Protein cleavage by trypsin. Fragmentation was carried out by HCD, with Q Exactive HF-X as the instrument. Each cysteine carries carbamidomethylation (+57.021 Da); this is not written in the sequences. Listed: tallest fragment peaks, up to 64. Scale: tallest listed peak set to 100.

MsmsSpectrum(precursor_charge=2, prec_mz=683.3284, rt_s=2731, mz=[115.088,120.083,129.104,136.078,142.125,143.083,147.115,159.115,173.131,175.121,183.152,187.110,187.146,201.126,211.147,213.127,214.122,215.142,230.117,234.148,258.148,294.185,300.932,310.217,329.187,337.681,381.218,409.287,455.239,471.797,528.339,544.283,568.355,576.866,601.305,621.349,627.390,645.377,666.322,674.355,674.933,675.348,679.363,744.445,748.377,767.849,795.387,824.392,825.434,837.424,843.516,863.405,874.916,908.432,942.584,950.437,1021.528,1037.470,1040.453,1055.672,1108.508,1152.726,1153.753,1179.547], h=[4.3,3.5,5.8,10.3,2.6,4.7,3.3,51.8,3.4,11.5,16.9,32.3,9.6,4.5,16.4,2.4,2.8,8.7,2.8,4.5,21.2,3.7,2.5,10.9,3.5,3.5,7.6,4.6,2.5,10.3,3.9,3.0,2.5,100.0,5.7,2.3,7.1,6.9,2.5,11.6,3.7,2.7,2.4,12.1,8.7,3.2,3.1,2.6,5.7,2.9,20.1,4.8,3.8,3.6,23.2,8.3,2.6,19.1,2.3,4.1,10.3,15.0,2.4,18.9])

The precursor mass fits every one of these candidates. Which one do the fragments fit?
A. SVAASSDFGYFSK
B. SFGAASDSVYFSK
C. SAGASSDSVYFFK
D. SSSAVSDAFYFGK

It's A: SVAASSDFGYFSK.

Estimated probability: 0.99
Ions assigned:
mz,ion
147.12,y1 +K
234.15,y2 +S
381.22,y3 +F
544.28,y4 +Y
601.31,y5 +G
748.38,y6 +F
863.41,y7 +D
950.44,y8 +S
1037.47,y9 +S
1108.51,y10 +A
1179.55,y11 +A
187.11,b2 +SV
258.15,b3 +A
329.19,b4 +A
129.10,y1-H2O
159.12,a2
230.12,internal AAS
120.08,imm(F)
136.08,imm(Y)
Likely co-fragmented peptide: LTPIVVVNKIDR (2+), giving y1 175.12, b2 215.14, y5 645.38, y6 744.45, y7 843.52, y8 942.58, y9 1055.67, y10 1152.73